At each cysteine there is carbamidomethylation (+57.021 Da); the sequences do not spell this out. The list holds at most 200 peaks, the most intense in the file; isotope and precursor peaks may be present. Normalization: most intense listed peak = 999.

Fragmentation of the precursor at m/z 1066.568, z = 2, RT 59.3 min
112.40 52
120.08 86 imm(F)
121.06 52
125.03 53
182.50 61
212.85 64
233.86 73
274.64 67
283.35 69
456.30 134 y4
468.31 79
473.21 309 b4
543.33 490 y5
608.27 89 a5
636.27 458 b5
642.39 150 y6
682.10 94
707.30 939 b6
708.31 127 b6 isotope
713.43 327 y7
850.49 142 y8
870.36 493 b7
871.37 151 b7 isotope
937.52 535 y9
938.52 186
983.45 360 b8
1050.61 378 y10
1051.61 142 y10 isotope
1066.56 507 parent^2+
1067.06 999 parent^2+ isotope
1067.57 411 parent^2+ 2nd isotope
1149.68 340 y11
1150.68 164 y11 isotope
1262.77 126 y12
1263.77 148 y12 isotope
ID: [Gln->pyro-Glu]-QVFDYAYIVLSHAVSPLAR [high]
Mods: cyclisation to pyroglutamate on the N-terminus | Monoisotopic mass: 2131.1102 Da | Explained intensity: 90% | Neutral mass: 2131.121 Da | Order not shown by the fragments: Q1-D4, P16-R19

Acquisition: The sample analysed here came from Homo sapiens. Proteins were digested with trypsin. Ion dissociation was performed by HCD.